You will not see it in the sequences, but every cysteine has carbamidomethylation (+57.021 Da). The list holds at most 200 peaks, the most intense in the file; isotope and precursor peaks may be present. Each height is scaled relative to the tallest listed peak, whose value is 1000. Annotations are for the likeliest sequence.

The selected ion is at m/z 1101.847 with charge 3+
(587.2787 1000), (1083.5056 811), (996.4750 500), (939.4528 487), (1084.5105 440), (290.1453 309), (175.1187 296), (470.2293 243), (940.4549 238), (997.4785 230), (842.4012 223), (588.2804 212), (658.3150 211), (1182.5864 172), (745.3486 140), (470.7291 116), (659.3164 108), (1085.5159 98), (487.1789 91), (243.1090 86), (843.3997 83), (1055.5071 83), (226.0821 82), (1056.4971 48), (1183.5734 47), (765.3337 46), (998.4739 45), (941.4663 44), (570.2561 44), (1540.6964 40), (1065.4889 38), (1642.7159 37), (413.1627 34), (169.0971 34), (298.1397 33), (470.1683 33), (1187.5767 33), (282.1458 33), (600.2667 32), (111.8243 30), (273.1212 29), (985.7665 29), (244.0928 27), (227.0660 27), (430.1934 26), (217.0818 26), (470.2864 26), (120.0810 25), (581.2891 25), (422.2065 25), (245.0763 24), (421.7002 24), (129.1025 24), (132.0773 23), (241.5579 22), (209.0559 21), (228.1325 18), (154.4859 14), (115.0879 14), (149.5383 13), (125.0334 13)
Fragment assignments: 175.1187 -> y1 +R, 290.1453 -> y2 +D, 587.2787 -> y5 +PAE, 658.3150 -> y6 +A, 745.3486 -> y7 +S, 939.4528 -> y9 +PP, 470.2293 -> y9++, 996.4750 -> y10 +G, 1083.5056 -> y11 +S, 1182.5864 -> y12 +V, 1540.6964 -> y15 +DDQ, 243.1090 -> b2 +NQ, 487.1789 -> b4 +DE, 600.2667 -> b5 +I, 842.4012 -> b7 +NK, 421.7002 -> b7++, 1055.5071 -> b9 +NV, 273.1212 -> y2-NH3, 570.2561 -> y5-NH3, 1065.4889 -> y11-H2O, 226.0821 -> b2-NH3, 169.0971 -> internal AP, 217.0818 -> internal TD, 227.0660 -> internal DE-H2O, 228.1325 -> internal IN, 244.0928 -> internal QD, 245.0763 -> internal DE, 282.1458 -> internal PPS, 298.1397 -> internal PAE, 430.1934 -> internal DQVS, 120.0810 -> immonium F, 470.7291 -> y9++ 13C, 588.2804 -> y5 13C, 659.3164 -> y6 13C, 843.3997 -> b7 13C, 940.4549 -> y9 13C, 941.4663 -> y9 13C2, 997.4785 -> y10 13C, 998.4739 -> y10 13C2, 1084.5105 -> y11 13C, 1085.5159 -> y11 13C2
First choice: NQDEINKNVMSAFGLTDDQVSGPPSAPAEDR via the M+1 peak, probability 90%
Modified residues: none
Molecular formula: C137H216N40O53S
Intensity explained: 92%
Bonds covered: 15 of 30
Neutral mass: 3302.519 Da (M+1 peak)
Residues the ladder does not order: N1-Q2, D3-E4, N6-K7, N8-V9, M10-T16, D17-Q19, P27-E29

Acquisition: Sample: Homo sapiens. The digestion used trypsin. Precursors were fragmented using HCD.